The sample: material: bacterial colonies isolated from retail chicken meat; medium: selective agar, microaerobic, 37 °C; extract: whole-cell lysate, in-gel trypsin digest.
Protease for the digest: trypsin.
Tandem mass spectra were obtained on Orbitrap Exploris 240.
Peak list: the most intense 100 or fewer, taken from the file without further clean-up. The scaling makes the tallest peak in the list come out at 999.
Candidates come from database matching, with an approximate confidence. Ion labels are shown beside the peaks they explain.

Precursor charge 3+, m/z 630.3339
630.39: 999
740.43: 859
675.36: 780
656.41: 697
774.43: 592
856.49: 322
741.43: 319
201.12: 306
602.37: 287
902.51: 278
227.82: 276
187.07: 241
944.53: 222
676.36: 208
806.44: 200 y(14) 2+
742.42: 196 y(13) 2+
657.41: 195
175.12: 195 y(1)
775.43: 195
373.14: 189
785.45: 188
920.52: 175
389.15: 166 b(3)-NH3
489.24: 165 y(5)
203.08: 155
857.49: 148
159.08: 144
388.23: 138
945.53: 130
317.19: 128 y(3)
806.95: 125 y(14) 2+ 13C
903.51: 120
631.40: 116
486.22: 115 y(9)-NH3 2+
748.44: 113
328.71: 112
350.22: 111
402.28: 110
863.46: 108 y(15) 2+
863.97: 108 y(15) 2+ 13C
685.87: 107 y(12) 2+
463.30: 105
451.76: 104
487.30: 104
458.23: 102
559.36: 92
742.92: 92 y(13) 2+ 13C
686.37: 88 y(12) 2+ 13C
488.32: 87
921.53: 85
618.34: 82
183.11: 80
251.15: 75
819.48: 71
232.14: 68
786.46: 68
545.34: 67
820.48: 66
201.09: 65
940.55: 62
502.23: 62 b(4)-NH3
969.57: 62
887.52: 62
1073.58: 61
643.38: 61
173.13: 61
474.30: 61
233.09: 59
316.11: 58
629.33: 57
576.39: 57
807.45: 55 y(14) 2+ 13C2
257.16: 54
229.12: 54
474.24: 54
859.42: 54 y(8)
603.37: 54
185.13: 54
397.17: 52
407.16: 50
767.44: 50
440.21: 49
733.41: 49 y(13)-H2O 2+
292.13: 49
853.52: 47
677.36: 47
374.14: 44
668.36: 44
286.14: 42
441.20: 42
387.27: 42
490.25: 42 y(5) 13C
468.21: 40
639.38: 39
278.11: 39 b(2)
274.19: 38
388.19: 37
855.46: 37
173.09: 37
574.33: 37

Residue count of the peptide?
It contains 16 residues.

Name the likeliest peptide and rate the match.
YNQLLRIEEQLGDAAR
Chance of being right: 99%
Competing matches: none in contention

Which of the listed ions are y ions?
y1, y3, y5, y8, y12, y13, y14 and y15.

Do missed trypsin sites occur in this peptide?
Cleavage did not occur after R6; the total is 1.